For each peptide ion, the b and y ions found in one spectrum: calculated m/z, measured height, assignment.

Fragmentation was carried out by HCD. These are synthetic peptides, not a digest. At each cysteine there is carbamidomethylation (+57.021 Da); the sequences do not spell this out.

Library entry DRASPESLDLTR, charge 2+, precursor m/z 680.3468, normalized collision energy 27
175.119=125 "y1"
272.135=54 "b2"
276.167=18 "y2"
389.251=345 "y3"
430.204=28 "b4"
465.748=20 "y8^2"
504.278=24 "y4"
509.264=14 "y9^2"
593.291=32 "b11^2"
622.833=1000 "y11^2"
656.300=62 "b6"
704.394=62 "y6"
743.332=16 "b7"
856.416=41 "b8"
930.489=86 "y8"
971.443=325 "b9"
1017.521=32 "y9"
1084.527=41 "b10"
1088.558=67 "y10"
1185.575=40 "b11"

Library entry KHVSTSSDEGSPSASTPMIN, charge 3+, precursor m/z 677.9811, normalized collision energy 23
133.061=1000 "y1"
246.145=257 "y2"
365.230=27 "b3"
474.238=116 "y4"
558.252=68 "b11^2"
650.294=61 "b13^2"
685.813=53 "b14^2"
729.329=44 "b15^2"
779.853=245 "b16^2"
828.379=124 "b17^2"
893.899=839 "b18^2"
917.440=62 "y9"
950.441=644 "b19^2"
1115.496=76 "b11"

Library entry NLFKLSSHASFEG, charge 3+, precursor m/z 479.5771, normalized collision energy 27
228.134=612 "b2"
375.203=208 "b3"
464.256=346 "b8^2"
499.775=581 "b9^2"
543.291=1000 "b10^2"
605.299=152 "y11^2"
616.825=366 "b11^2"
681.346=466 "b12^2"

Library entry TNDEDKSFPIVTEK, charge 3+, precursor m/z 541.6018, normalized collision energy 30
147.113=136 "y1"
216.098=216 "b2"
276.155=94 "y2"
331.125=70 "b3"
343.708=678 "y6^2"
377.203=366 "y3"
417.242=15 "y7^2"
460.167=13 "b4"
476.271=518 "y4"
517.725=11 "b9^2"
524.805=42 "y9^2"
575.194=66 "b5"
582.319=87 "y10^2"
589.356=260 "y5"
646.840=63 "y11^2"
686.408=1000 "y6"
703.289=33 "b6"
704.354=503 "y12^2"
761.375=235 "y13^2"
790.321=155 "b7"
833.477=118 "y7"
937.390=97 "b8"
1048.604=14 "y9"
1163.631=10 "y10"

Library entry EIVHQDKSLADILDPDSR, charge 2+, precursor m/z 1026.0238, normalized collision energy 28
175.119=12 "y1"
262.151=485 "y2"
474.231=1000 "y4"
479.261=108 "b4"
589.258=84 "y5"
607.320=76 "b5"
702.342=28 "y6"
722.347=121 "b6"
786.897=18 "y14^2"
815.426=196 "y7"
850.442=87 "b7"
855.426=319 "y15^2"
904.961=152 "y16^2"
930.453=40 "y8"
961.503=31 "y17^2"
1001.490=94 "y9"
1050.558=20 "b9"
1114.574=54 "y10"
1121.595=24 "b10"
1201.606=120 "y11"
1236.622=150 "b11"
1329.701=110 "y12"
1349.706=30 "b12"
1444.728=105 "y13"
1462.790=31 "b13"
1572.786=23 "y14"
1577.817=305 "b14"
1789.897=28 "b16"

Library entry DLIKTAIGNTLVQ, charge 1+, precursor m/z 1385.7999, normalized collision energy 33
147.076=97 "y1"
229.118=581 "b2"
342.202=477 "b3"
359.229=69 "y3"
470.297=198 "b4"
571.345=638 "b5"
642.382=1000 "b6"
755.466=702 "b7"
812.488=307 "b8"
926.531=173 "b9"
1027.578=246 "b10"
1044.605=188 "y10"
1140.662=240 "b11"
1239.731=171 "b12"

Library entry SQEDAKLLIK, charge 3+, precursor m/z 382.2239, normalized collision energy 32
147.113=1000 "y1"
187.144=12 "y3^2"
216.098=388 "b2"
243.686=15 "y4^2"
260.197=477 "y2"
307.734=62 "y5^2"
343.252=323 "y6^2"
345.140=39 "b3"
373.281=274 "y3"
400.766=102 "y7^2"
460.167=32 "b4"
465.287=53 "y8^2"
486.365=497 "y4"
531.205=30 "b5"
614.460=140 "y5"
659.299=18 "b6"
685.497=89 "y6"
772.384=49 "b7"
800.524=65 "y7"
885.468=15 "b8"

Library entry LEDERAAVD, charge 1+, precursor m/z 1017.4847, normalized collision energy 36
243.134=141 "b2"
358.161=194 "b3"
531.289=350 "y5"
643.305=251 "b5"
660.331=1000 "y6"
775.358=247 "y7"
785.379=231 "b7"
884.447=229 "b8"

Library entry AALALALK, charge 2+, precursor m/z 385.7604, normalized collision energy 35
143.081=631 "b2"
147.113=898 "y1"
256.166=812 "b3"
260.197=689 "y2"
327.203=134 "b4"
331.234=474 "y3"
440.287=119 "b5"
444.318=472 "y4"
515.355=1000 "y5"
628.439=667 "y6"
699.476=191 "y7"

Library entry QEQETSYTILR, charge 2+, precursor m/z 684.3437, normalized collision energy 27
175.119=255 "y1"
258.108=688 "b2"
288.203=336 "y2"
333.203=4 "y5^2"
376.719=4 "y6^2"
386.167=136 "b3"
401.287=243 "y3"
427.243=13 "y7^2"
491.764=5 "y8^2"
502.335=541 "y4"
515.210=59 "b4"
555.793=73 "y9^2"
616.257=20 "b5"
620.314=5 "y10^2"
665.398=558 "y5"
703.289=6 "b6"
752.430=942 "y6"
853.478=1000 "y7"
982.520=570 "y8"
1110.579=581 "y9"
1193.568=4 "b10"
1239.622=67 "y10"

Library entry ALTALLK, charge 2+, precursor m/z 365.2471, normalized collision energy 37
147.113=696 "y1"
185.128=374 "b2"
260.197=837 "y2"
286.176=1000 "b3"
357.213=5 "b4"
373.281=267 "y3"
444.318=189 "y4"
545.366=274 "y5"
658.450=18 "y6"

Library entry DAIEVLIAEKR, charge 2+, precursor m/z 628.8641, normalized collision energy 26
175.119=206 "y1"
187.071=110 "b2"
300.155=273 "b3"
303.214=310 "y2"
414.769=35 "y7^2"
429.198=405 "b4"
432.257=188 "y3"
479.290=289 "y8^2"
503.294=540 "y4"
528.266=482 "b5"
535.832=704 "y9^2"
571.351=220 "y10^2"
616.378=711 "y5"
641.350=336 "b6"
729.462=1000 "y6"
754.435=136 "b7"
825.472=165 "b8"
828.530=641 "y7"
954.514=132 "b9"
957.573=748 "y8"
1070.657=42 "y9"

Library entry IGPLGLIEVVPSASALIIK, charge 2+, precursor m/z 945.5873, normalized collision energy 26
147.113=17 "y1"
260.197=67 "y2"
268.166=139 "b3"
373.281=57 "y3"
381.250=135 "b4"
438.271=255 "b5"
486.365=26 "y4"
551.355=542 "b6"
664.439=347 "b7"
793.482=217 "b8"
802.503=21 "y8"
860.535=240 "y17^2"
889.045=59 "y18^2"
892.550=327 "b9"
899.556=1000 "y9"
991.619=349 "b10"
998.624=534 "y10"
1097.693=402 "y11"
1226.735=790 "y12"
1339.820=589 "y13"
1404.810=22 "b15"
1452.904=115 "y14"
1509.925=167 "y15"